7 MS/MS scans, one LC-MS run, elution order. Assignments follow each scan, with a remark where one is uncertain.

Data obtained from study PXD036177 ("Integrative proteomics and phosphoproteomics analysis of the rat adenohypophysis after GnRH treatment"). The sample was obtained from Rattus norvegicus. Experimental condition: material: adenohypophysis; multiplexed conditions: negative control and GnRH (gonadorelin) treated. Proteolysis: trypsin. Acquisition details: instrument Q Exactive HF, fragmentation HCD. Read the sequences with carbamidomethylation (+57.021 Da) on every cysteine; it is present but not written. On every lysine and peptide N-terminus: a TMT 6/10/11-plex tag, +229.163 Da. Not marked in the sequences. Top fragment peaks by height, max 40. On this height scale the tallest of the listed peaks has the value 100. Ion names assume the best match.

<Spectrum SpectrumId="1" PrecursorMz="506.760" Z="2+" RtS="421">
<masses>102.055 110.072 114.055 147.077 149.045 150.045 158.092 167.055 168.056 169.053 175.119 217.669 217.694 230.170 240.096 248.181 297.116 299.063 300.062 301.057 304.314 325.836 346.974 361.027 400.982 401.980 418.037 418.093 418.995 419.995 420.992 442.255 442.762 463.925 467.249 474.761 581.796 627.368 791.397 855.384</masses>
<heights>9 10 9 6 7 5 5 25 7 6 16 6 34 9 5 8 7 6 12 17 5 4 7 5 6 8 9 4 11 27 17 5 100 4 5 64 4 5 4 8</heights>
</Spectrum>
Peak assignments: no ion series assigned
Proposed sequence: unknown

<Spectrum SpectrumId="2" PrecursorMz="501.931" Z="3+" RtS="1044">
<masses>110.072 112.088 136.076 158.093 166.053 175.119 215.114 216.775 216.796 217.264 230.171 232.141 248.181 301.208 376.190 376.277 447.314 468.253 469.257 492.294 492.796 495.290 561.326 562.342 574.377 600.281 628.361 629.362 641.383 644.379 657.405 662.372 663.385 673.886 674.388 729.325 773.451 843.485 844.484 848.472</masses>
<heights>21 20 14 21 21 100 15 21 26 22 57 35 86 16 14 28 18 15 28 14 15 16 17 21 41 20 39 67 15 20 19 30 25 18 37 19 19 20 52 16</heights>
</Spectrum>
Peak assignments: 175.119 y1 +R, 600.281 y5, 729.325 y6 +E, 301.208 b1 +A, 561.326 b3 +PY, 662.372 b4 +T, 158.093 y1-NH3, 110.072 immonium H, 112.088 immonium R-NH3, 136.076 immonium Y, 230.171 whole tag
Proposed sequence: APYTIENSSHR
Match confidence: 0.85
Could also be: something unlisted, 0.15
PTMs: only the fixed ones; Share of listed intensity explained: 30%; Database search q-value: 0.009

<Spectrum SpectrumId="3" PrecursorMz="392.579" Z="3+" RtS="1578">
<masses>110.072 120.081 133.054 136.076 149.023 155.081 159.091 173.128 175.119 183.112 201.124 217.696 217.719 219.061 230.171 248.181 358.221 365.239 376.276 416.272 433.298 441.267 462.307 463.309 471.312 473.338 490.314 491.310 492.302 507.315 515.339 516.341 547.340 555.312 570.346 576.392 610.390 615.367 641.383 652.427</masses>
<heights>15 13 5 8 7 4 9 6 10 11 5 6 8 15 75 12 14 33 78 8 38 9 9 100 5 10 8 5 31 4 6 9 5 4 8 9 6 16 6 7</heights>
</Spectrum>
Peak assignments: no ion series assigned
Proposed sequence: no confident match

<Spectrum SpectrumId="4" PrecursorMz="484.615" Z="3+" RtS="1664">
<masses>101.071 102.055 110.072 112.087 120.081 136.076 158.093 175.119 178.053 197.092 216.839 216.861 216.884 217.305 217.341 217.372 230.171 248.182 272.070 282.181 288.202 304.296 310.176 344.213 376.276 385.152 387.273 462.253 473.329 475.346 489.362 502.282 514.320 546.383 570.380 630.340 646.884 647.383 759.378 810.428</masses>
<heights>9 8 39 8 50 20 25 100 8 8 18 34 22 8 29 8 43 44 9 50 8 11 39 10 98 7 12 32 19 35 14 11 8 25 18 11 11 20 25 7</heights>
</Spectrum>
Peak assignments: 376.276 y1 +K, 475.346 y2 +V, 546.383 y3 +A, 502.282 b3 +QSG, 630.340 b4 +Q, 759.378 b5 +E, 101.071 immonium Q, 102.055 immonium E, 120.081 immonium F, 230.171 whole tag
Proposed sequence: QSGQEFAVK
Match confidence: 0.90
Could also be: none found
PTMs: only the fixed ones; Share of listed intensity explained: 33%; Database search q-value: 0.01

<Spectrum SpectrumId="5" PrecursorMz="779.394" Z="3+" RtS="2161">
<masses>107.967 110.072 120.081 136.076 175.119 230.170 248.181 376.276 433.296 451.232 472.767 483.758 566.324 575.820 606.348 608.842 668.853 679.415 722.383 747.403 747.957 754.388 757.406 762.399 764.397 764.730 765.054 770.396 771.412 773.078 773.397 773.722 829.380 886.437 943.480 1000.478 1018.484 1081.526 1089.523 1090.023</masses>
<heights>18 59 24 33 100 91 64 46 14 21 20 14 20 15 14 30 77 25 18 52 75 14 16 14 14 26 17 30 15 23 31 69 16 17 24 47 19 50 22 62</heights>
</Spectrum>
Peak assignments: no ion series assigned
Proposed sequence: no reliable match

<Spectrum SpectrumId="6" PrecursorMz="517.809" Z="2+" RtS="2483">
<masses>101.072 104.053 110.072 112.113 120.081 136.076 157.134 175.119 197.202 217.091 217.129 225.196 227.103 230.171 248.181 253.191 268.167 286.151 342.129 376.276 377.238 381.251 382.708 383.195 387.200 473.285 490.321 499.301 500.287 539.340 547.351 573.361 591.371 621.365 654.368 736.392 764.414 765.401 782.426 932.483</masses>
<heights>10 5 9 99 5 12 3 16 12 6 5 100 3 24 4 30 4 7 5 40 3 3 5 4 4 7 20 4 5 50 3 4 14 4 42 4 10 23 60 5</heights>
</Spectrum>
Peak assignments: no ion series assigned
Proposed sequence: no reliable match

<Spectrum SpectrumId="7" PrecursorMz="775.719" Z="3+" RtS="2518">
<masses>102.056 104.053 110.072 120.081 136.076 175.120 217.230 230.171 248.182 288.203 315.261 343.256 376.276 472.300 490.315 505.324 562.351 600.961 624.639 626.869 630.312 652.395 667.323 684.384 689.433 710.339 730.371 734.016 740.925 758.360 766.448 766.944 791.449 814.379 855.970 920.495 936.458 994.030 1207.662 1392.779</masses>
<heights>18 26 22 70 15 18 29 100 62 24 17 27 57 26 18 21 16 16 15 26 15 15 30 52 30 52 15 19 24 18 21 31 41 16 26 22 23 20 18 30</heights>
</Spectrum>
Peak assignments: no ion series assigned
Proposed sequence: not identified